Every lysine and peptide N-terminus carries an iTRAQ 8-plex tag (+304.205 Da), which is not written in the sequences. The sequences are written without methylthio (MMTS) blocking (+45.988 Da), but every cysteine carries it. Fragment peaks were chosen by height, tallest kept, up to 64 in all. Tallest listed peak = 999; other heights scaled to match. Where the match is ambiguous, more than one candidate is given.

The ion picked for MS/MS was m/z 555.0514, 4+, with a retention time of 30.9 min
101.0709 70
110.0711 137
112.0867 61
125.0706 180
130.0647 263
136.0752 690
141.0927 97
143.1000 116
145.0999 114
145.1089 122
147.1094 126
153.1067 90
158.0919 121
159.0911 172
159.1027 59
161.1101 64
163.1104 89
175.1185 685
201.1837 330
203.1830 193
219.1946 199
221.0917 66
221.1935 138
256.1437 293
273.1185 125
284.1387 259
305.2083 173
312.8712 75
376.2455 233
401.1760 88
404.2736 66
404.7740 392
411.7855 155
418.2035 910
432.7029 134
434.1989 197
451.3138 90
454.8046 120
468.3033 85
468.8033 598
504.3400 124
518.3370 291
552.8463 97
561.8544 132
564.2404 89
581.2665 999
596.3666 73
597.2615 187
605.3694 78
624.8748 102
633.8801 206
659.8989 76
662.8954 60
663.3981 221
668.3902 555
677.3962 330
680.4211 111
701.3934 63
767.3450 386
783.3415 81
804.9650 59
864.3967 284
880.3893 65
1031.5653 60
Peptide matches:
1) AKQVSSGSPWYGADR	confident, 99%
Modified residues: only the fixed ones
Formula: C84[13C]14H153N27[15N]2O29
Bonds covered: 12 of 14
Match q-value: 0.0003
Measured neutral mass: 2216.176 Da
Residues whose order the peaks leave open: G12-D14
Fragment ions:
101.0709: Q immonium
112.0867: R-NH3 immonium
136.0752: Y immonium
158.0919: y(1)-NH3
159.0911: W immonium
175.1185: y(1)
221.0917: internal YG
256.1437: internal PW-CO
273.1185: y(2)-NH3
284.1387: internal PW
305.2083: whole tag
376.2455: b(1)
401.1760: y(4)-NH3
404.7740: b(2)++
418.2035: y(4)
432.7029: y(7)++
468.8033: b(3)++
518.3370: b(4)++
552.8463: b(5)-H2O++
561.8544: b(5)++
564.2404: y(5)-NH3
581.2665: y(5)
596.3666: b(6)-H2O++
605.3694: b(6)++
624.8748: b(7)-H2O++
633.8801: b(7)++
668.3902: b(8)-H2O++
677.3962: b(8)++
767.3450: y(6)
864.3967: y(7)

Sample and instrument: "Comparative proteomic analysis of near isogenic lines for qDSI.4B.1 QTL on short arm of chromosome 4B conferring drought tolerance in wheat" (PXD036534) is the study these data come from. Source species: Triticum aestivum. Conditions of this sample: strain: near-isogenic line pair qDSI.4B.1-8; material: flag leaf; time: 7 days after anthesis; fraction: 8. The protease here was trypsin. Spectrometer: Q Exactive HF.